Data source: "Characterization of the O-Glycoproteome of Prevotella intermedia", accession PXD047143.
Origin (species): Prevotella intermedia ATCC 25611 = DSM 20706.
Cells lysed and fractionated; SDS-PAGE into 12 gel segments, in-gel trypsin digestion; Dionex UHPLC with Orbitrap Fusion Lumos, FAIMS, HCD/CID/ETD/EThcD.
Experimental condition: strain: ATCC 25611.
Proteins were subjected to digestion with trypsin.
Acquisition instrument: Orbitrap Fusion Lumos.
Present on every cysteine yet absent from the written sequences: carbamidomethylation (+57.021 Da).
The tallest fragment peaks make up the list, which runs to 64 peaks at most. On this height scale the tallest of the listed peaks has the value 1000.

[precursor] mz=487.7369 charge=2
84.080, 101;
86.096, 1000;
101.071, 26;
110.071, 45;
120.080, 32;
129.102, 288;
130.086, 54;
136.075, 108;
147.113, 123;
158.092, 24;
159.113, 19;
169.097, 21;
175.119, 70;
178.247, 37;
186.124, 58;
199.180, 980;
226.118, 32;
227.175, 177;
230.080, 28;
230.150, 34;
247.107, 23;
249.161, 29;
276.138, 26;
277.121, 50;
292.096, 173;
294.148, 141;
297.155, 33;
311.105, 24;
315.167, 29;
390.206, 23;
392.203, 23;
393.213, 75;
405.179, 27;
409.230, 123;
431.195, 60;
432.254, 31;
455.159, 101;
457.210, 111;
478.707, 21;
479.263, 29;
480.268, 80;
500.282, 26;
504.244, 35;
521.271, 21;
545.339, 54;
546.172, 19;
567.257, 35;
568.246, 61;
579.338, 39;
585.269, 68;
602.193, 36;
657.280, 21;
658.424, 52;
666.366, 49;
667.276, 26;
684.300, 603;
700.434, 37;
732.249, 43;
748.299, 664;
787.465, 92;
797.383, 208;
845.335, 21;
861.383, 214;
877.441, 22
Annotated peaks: {"immonium K-NH3": 84.080, "immonium L/I": 86.096, "immonium Q": 101.071, "y1-H2O": 129.102, "y1-NH3": 130.086, "immonium Y": 136.075, "y1": 147.113, "a2": 199.180, "b2": 227.175, "y2-CH4SO": 230.150, "y2-H2O": 276.138, "y2-NH3": 277.121, "int. M(diox)Q": 292.096, "y2": 294.148, "int. YM(ox)": 311.105, "b3": 390.206, "y3-CH4SO": 393.213, "int. IM(diox)Q": 405.179, "y6^2": 431.195, "int. M(diox)QY": 455.159, "y3": 457.210, "y4-CH4SO": 521.271, "y4-H2O": 567.257, "y4-NH3": 568.246, "y4": 585.269, "int. M(diox)QYM(ox)": 602.193, "y5-CH4SO": 684.300, "y5": 748.299, "y6-CH4SO": 797.383, "y6": 861.383}
Match: LIM(diox)QYM(ox)K (0.90)
Theoretical neutral mass: 973.4613 Da
Cleavages seen: 6 of 6
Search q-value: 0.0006
Precursor neutral mass: 973.459 Da